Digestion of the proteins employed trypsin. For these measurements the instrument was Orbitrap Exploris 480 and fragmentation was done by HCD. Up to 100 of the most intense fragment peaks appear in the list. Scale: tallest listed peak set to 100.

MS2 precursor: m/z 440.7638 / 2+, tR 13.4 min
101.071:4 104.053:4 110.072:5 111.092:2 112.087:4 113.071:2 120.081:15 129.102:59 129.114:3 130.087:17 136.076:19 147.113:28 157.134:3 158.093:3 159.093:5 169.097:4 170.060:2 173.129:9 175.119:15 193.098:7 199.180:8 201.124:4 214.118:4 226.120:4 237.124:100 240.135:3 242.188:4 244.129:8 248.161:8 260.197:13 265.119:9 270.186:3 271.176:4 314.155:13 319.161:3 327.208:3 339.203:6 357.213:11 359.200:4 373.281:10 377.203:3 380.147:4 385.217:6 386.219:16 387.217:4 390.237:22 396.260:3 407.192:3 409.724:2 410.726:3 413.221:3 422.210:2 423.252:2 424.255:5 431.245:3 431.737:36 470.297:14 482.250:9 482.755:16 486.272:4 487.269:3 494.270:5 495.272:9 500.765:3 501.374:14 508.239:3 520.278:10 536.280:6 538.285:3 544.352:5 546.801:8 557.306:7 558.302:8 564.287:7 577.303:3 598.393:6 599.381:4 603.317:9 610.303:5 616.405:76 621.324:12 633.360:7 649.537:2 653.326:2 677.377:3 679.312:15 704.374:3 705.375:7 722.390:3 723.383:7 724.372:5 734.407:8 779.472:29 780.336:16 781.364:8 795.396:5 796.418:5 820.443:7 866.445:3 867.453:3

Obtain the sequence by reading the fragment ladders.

Neutral mass 879.513 Da (precursor m/z 440.7638, 2+).

y series, read from the C-terminus, starting from water plus a proton (19.018):
y1 147.113: +128.095 = K
y2 260.197: +113.084 = L/I
y3 373.281: +113.084 = L/I
y4 501.374: +128.093 = K
y5 616.405: +115.031 = D
y6 779.472: +163.067 = Y
Taking the last y ion from MH+ leaves 101.05 = T

The b series goes from the N-terminus, and its starting value is a proton (1.007):
b2 265.119: +264.112 = tentatively T + Y, order unknown
b3 380.147: +115.028 = D
b4 508.239: +128.092 = K
b5 621.324: +113.085 = L/I
b6 734.407: +113.083 = L/I
MH+ less water exceeds the last b ion by 128.10, corresponding to K

This spectrum was matched to TYDKLLK, which has a computed mass of 879.507 Da. Caveat: nothing in these steps tells L from I.

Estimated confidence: almost certain, 99%
Annotated peaks: 147.113 is y1 +K, 260.197 is y2 +L, 373.281 is y3 +L, 501.374 is y4 +K, 616.405 is y5 +D, 779.472 is y6 +Y, 390.237 is y6++, 265.119 is b2 +TY, 380.147 is b3 +D, 508.239 is b4 +K, 621.324 is b5 +L, 734.407 is b6 +L, 129.102 is y1-H2O, 130.087 is y1-NH3, 242.188 is y2-H2O, 598.393 is y5-H2O, 599.381 is y5-NH3, 603.317 is b5-H2O, 359.200 is b6-NH3++, 237.124 is a2, 244.129 is internal DK, 357.213 is internal DKL, 407.192 is internal YDK, 470.297 is internal DKLL, 520.278 is internal YDKL, 136.076 is Y immonium
Apparently also in the isolation window: RLDTAFR, charge 2, m/z 439.75; its peaks: 175.119 is y1, 385.217 is b3, 494.270 is y4, 557.306 is b5, 704.374 is b6